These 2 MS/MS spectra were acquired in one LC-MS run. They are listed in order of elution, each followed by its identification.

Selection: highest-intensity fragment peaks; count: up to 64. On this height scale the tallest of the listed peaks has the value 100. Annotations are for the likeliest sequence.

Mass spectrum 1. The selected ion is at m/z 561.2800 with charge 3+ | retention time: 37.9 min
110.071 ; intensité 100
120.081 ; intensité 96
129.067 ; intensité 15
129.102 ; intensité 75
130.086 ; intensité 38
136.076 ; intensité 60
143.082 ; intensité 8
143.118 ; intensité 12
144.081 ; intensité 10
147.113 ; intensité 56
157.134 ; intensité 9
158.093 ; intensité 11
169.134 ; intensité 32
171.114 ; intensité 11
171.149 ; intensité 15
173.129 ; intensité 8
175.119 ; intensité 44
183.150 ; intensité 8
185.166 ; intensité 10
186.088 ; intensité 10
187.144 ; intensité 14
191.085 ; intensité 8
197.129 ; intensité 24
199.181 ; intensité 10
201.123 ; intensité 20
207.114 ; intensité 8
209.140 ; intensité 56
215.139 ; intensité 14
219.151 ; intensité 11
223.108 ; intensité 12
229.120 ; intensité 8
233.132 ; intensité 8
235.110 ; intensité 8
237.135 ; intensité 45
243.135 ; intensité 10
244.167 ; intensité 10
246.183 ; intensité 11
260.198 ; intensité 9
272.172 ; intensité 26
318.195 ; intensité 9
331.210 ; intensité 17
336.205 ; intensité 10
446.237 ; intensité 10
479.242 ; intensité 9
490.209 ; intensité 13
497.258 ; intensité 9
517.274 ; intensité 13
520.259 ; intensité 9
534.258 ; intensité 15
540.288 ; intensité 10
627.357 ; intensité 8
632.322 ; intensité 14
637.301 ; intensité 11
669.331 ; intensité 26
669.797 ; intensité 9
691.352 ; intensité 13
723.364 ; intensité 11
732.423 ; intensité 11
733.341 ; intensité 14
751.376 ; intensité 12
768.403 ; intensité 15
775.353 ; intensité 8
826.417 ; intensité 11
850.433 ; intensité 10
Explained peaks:
imm(H)	110.071
imm(F)	120.081
y1-H2O	129.102
y1-NH3	130.086
y1	147.113
y3^2	173.129
int. EV-CO	201.123
a2	209.140
int. EV	229.120
b4-H2O^2	233.132
b2	237.135
y2	246.183
b3-H2O	318.195
b3	336.205
b5	540.288
b6	669.331
y13-CH4SO^2	691.352
y13^2	723.364
b7	768.403
y8-CH4SO	850.433
Top hit: HVVFGEVVEGM[Oxidation]DVVK + a sodium ion in place of a proton (+21.982 Da) (site open) (fairly high)

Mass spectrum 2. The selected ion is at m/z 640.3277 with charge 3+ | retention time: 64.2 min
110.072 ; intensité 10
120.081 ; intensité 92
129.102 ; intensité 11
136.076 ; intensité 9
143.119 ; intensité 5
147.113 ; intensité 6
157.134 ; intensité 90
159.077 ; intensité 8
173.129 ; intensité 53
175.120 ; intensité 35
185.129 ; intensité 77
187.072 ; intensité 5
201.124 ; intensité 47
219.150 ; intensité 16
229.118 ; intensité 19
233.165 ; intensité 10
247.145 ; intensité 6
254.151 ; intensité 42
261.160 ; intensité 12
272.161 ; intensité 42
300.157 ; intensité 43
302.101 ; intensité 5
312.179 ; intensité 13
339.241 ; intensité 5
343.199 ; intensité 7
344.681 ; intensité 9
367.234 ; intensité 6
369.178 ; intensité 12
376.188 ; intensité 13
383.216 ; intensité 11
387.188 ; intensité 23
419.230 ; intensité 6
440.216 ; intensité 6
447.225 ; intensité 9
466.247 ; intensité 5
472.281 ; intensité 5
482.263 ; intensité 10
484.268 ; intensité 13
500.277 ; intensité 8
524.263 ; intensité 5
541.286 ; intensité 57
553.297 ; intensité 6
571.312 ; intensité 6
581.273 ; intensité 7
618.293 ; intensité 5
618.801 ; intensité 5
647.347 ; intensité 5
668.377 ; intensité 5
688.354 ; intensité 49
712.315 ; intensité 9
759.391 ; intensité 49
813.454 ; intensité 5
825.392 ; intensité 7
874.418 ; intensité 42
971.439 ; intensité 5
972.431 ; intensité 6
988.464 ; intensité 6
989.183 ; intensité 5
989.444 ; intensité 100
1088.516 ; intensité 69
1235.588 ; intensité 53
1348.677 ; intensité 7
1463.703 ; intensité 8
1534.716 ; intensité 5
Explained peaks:
imm(H)	110.072
imm(F)	120.081
a2	157.134
int. AS	159.077
int. SL-CO	173.129
y1	175.120
b2	185.129
int. AD	187.072
int. SL	201.124
int. FV-CO	219.150
int. DL	229.118
int. LF-CO	233.165
int. FV	247.145
b3-H2O	254.151
int. LF	261.160
b3	272.161
int. LAD	300.157
int. N[Deamidated]DA	302.101
y2	312.179
int. ASLA	343.199
y6^2	344.681
b4-H2O	367.234
int. DLF	376.188
y3	383.216
int. SLAD	387.188
int. ADLF	447.225
y4	484.268
y5-NH3	524.263
y5	541.286
b6-H2O	553.297
b6	571.312
y11^2	618.293
y11^2 isotope	618.801
y6	688.354
y7	759.391
b8-H2O	813.454
y8	874.418
y9-H2O	971.439
y9	989.444
y10	1088.516
y11	1235.588
y12	1348.677
y13	1463.703
Top hit: LASLADLFVN[Deamidated]DAFGTAHR (high)

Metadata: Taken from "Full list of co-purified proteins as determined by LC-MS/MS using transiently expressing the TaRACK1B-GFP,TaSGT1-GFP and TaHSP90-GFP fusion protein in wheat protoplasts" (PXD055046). The biological material was derived from Triticum aestivum. Protoplasts harvested 16 h after transfection, lysed, immunoprecipitated on beads, glycine elution; SDS lysis, overnight trypsin digestion, C18 desalting; nanoLC (Easy nLC) Q Exactive LC-MS/MS, data-dependent acquisition. Recorded for this sample: material: protoplasts; genotype: transient expression of TaSGT1-GFP; treatment: bait TaSGT1-GFP; time: 16 h after transfection; extract: immunoprecipitation eluate. The protein sample was treated with trypsin for digestion. Fragmentation was carried out by HCD.